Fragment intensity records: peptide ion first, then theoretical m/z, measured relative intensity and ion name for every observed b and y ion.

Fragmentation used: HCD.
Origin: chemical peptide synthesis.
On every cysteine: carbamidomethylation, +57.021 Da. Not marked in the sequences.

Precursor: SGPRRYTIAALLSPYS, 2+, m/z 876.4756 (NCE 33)
269.11 = 0.370 = y2
366.17 = 1.000 = y3
398.21 = 0.060 = b4
453.20 = 0.370 = y4
501.78 = 0.100 = b9++
537.30 = 0.370 = b10++
554.32 = 0.050 = b5
593.84 = 0.650 = b11++
650.38 = 0.740 = b12++
693.90 = 0.840 = b13++
742.42 = 0.120 = b14++
804.45 = 0.040 = y14++
823.95 = 0.340 = b15++
832.96 = 0.520 = y15++
1186.67 = 0.070 = b11
1299.75 = 0.070 = b12
1386.79 = 0.050 = b13

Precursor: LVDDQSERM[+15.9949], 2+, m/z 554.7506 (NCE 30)
166.05 = 0.030 = y1
213.16 = 0.320 = b2
322.15 = 0.030 = y2
328.19 = 0.070 = b3
443.21 = 0.030 = b4
451.20 = 0.050 = y3
498.21 = 0.030 = y8++
538.23 = 0.130 = y4
666.29 = 0.110 = y5
781.31 = 0.180 = y6
896.34 = 1.000 = y7
943.45 = 0.030 = b8
995.41 = 0.160 = y8

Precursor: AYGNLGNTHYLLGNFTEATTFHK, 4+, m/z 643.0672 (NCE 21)
147.11 = 0.020 = y1
235.11 = 0.210 = b2
292.13 = 0.030 = b3
406.17 = 0.020 = b4
467.74 = 0.020 = y8++
519.26 = 0.040 = b5
626.80 = 0.020 = y11++
633.34 = 0.040 = y5
665.33 = 0.020 = y17+++
683.34 = 0.020 = y12++
684.34 = 0.250 = y18+++
704.37 = 0.040 = y6
722.03 = 0.080 = y19+++
739.89 = 0.010 = y13++
744.87 = 0.020 = b14++
760.05 = 0.080 = y20+++
779.05 = 1.000 = y21+++
818.40 = 0.010 = b15++
821.42 = 0.020 = y14++
833.42 = 0.110 = y7
934.46 = 0.040 = y8
1026.00 = 0.010 = y18++

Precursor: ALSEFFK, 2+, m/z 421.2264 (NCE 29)
147.11 = 0.110 = y1
185.13 = 0.200 = b2
294.18 = 0.300 = y2
385.71 = 0.010 = y6++
441.25 = 0.220 = y3
570.29 = 0.070 = y4
657.32 = 1.000 = y5
770.41 = 0.090 = y6

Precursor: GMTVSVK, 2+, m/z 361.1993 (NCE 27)
147.11 = 0.220 = y1
189.07 = 0.170 = b2
246.18 = 0.100 = y2
267.17 = 0.030 = y5++
290.12 = 0.030 = b3
332.69 = 0.020 = y6++
333.21 = 0.400 = y3
432.28 = 0.190 = y4
533.33 = 1.000 = y5